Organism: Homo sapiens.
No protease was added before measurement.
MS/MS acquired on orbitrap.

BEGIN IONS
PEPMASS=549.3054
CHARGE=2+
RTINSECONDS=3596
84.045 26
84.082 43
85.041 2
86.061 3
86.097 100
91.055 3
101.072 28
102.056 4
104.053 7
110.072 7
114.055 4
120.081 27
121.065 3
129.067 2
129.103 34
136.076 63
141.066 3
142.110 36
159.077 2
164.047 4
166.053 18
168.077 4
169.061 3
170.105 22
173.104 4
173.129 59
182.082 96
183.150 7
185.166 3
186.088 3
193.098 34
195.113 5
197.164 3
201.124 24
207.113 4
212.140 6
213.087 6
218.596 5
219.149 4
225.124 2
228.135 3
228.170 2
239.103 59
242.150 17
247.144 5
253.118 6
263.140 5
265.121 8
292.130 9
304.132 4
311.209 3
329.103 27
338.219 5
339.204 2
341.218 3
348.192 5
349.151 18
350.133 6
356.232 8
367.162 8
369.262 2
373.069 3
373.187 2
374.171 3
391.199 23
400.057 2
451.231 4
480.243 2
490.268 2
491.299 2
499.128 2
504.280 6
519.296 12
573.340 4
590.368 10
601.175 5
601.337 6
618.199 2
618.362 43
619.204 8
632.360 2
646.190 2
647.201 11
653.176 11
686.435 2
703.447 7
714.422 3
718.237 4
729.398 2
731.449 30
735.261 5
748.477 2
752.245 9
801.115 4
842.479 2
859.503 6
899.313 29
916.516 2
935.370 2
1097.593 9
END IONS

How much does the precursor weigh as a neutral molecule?
Mass (neutral) 1096.596 Da, computed as (m/z − 1.00728) × 2.

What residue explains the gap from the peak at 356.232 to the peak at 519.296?
That is a gap of 163.064, so it matches tyrosine (Y) (residue mass 163.063).

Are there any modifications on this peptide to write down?
No reportable modification.

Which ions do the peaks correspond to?
- 182.082: y1
- 239.103: y2
- 367.162: y3
- 480.243: y4
- 228.170: b2
- 356.232: b3
- 519.296: b4
- 618.362: b5
- 731.449: b6
- 859.503: b7
- 916.516: b8
- 349.151: y3-H2O
- 350.133: y3-NH3
- 338.219: b3-H2O
- 339.204: b3-NH3
- 601.337: b5-NH3
- 714.422: b6-NH3
- 842.479: b7-NH3
- 491.299: a4
- 590.368: a5
- 703.447: a6
- 341.218: int. VIQ
- 391.199: int. VQY
- 490.268: int. VQYV
- 504.280: int. QYVI
- 84.045: imm Q-NH3
- 84.082: imm K-NH3
- 86.097: imm L/I
- 101.072: imm Q
- 136.076: imm Y

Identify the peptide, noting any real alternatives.
* KVQYVIQGY	0.99

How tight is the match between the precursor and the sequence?
Compared with the calculated m/z (549.3031), the error amounts to +4.1 ppm.

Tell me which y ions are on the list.
y1, y2, y3 and y4.